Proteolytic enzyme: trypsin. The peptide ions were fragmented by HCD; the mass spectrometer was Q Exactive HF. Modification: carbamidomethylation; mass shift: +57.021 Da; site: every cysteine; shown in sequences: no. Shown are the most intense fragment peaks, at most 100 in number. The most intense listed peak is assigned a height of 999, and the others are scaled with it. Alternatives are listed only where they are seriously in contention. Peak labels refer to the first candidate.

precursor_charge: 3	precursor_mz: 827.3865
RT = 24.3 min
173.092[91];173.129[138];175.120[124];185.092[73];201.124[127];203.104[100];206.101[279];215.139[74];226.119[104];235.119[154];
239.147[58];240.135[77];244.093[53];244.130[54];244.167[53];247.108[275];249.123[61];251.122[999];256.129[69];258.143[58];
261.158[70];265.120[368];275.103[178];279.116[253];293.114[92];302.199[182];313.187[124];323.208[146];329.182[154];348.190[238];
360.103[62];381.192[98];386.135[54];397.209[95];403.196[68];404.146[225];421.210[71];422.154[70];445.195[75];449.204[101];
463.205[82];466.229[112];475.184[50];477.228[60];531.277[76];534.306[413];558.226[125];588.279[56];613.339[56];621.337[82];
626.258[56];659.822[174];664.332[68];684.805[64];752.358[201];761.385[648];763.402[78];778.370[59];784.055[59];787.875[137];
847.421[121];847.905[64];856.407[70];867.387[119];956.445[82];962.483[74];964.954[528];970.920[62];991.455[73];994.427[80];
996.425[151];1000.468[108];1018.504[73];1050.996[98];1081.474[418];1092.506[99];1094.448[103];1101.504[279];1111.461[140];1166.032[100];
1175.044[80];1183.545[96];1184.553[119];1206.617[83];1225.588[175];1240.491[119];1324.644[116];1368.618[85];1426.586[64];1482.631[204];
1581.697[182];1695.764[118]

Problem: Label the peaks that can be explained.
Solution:
* 251.12 = a2
* 964.95 = y16++
* 1101.50 = y19++
* 279.12 = b2
* 348.19 = y3
* 1482.63 = y12
* 752.36 = y6
* 1581.70 = y13
* 996.43 = y8
* 1111.46 = y9
* 867.39 = y7
* 1240.49 = y10
* 1000.47 = y17++
* 1094.45 = y9-NH3
* 1166.03 = y20-H2O++
* 1092.51 = y19-H2O++
* 1051.00 = y18++
* 1368.62 = y11
* 956.45 = y16-NH3++
* 463.21 = b4-H2O
* 1175.04 = y20++
* 991.46 = y17-H2O++
* 421.21 = int(FTTA)
* 261.16 = y2
* 684.81 = y11++
* 847.91 = y14++
* 360.10 = int(DED)
* 477.23 = y4
* 244.13 = y2-NH3

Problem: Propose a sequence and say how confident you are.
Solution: MFTTAPHLVNKEDEDFQESNK (prob. 99%)

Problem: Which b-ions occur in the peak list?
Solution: b2.